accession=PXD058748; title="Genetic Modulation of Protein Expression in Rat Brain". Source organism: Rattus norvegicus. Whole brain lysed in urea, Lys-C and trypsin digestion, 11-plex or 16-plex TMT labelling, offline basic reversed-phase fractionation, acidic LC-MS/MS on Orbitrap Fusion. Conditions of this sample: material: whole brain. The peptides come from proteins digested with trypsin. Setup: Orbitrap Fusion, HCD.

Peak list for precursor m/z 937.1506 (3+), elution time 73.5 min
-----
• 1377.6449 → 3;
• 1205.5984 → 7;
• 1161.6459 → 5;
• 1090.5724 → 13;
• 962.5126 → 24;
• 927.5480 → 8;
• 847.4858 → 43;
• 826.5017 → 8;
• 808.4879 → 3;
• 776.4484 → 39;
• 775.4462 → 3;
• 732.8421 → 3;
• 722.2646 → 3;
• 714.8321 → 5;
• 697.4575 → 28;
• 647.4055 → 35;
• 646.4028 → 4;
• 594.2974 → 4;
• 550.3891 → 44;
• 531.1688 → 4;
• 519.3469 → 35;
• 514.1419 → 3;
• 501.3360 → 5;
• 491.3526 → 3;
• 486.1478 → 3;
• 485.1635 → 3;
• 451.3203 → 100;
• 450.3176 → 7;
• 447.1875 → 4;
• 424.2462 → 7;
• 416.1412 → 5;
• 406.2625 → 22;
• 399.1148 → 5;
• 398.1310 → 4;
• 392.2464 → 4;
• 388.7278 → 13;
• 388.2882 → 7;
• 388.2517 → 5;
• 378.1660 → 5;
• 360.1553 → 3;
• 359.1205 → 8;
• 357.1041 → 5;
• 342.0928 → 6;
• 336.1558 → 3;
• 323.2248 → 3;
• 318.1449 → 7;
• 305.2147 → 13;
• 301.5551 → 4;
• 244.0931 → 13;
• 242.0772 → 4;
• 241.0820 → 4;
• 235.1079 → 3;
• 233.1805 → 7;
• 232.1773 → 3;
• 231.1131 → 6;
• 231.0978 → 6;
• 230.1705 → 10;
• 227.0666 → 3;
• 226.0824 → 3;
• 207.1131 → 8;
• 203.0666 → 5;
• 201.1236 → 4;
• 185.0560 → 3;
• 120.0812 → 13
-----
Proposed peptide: [TMTpro]-TIQEADQDGDSAISFTEFVK[TMTpro] (confidence 0.99)
Theoretical neutral mass: 2808.4315 Da; Precursor error: -0.5 ppm; Backbone bonds with an ion: 15 of 19; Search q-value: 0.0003
Marked peaks: {"y1": 451.3203, "y2": 550.3891, "y3": 697.4575, "y4": 826.5017, "y5": 927.5480, "y7": 1161.6459, "b1": 406.2625, "b2": 519.3469, "b3": 647.4055, "b4": 776.4484, "b5": 847.4858, "b6": 962.5126, "b7": 1090.5724, "b8": 1205.5984, "b10": 1377.6449, "y4-H2O": 808.4879, "b2-H2O": 501.3360, "a2": 491.3526, "internal DS-H2O": 185.0560, "internal IS": 201.1236, "internal DS": 203.0666, "internal SF-CO": 207.1131, "internal TE": 231.0978, "internal SF": 235.1079, "internal DQ": 244.0931, "internal SFT-H2O": 318.1449, "internal SFT": 336.1558, "internal DQD": 359.1205, "internal FTE-H2O": 360.1553, "internal FTE": 378.1660, "internal DQDG": 416.1412, "immonium F": 120.0812, "whole tag": 305.2147}